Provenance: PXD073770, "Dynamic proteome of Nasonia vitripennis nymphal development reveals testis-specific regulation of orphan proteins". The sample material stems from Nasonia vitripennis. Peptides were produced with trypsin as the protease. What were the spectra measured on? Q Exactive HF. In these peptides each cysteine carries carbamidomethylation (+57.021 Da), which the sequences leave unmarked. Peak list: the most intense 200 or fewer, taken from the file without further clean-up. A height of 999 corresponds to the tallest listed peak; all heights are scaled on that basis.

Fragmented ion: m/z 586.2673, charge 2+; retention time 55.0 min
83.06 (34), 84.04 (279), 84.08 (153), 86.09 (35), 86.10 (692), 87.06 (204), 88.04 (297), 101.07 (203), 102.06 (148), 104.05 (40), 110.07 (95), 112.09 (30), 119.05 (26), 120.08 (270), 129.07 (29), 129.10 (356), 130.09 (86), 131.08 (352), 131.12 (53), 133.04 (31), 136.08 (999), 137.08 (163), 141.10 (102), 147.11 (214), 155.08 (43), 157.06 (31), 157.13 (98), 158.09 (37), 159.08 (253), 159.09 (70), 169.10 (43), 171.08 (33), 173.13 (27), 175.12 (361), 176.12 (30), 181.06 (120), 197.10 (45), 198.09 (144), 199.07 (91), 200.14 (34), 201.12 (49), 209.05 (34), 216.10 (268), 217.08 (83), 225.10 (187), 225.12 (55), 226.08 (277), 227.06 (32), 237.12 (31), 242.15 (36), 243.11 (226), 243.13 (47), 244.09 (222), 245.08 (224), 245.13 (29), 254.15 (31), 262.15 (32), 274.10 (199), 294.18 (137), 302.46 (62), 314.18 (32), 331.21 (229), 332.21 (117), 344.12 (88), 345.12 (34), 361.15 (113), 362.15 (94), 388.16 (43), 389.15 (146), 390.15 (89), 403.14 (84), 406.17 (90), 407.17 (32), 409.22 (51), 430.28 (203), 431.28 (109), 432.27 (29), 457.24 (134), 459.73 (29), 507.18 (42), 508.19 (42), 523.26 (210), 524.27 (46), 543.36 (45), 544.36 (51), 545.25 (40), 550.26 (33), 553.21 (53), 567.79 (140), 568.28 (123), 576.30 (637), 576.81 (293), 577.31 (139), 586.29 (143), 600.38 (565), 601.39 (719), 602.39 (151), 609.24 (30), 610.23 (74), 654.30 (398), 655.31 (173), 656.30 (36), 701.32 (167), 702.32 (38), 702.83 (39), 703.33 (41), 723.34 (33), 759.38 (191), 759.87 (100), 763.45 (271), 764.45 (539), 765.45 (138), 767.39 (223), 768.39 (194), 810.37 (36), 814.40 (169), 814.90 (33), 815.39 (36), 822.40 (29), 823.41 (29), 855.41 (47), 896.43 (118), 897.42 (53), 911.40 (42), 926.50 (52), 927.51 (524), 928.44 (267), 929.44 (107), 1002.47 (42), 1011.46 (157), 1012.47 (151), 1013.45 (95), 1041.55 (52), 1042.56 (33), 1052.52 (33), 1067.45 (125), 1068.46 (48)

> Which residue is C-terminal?
K, that is, lysine.

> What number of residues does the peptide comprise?
Number of residues: 9.

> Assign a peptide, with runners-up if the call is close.
NENLDEYFK
Match confidence: near certain, 99%

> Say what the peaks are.
147.11 is y(1)+ | 294.18 is y(2)+ | 457.24 is y(3)+ | 701.32 is y(5)+ | 814.40 is y(6)+ | 928.44 is y(7)+ | 244.09 is b(2)+ | 129.10 is y(1)-H2O+ | 130.09 is y(1)-NH3+ | 568.28 is y(4)-H2O+ | 911.40 is y(7)-NH3+ | 226.08 is b(2)-H2O+ | 227.06 is b(2)-NH3+ | 87.06 is a(1)+ | 216.10 is a(2)+ | 84.04 is imm. E-H2O | 84.08 is imm. K-NH3 | 86.10 is imm. L/I | 88.04 is imm. D | 102.06 is imm. E | 120.08 is imm. F | 136.08 is imm. Y | 137.08 is imm. Y iso1 | 702.32 is y(5)+ iso1 | 815.39 is y(6)+ iso1 | 929.44 is y(7)+ iso1
Looks chimeric with: QNYYGLVGVR, charge 2, m/z 584.81; its peaks: 175.12 is y(1)+ | 243.11 is b(2)+ | 331.21 is y(3)+ | 406.17 is b(3)+ | 430.28 is y(4)+ | 543.36 is y(5)+ | 600.38 is y(6)+ | 763.45 is y(7)+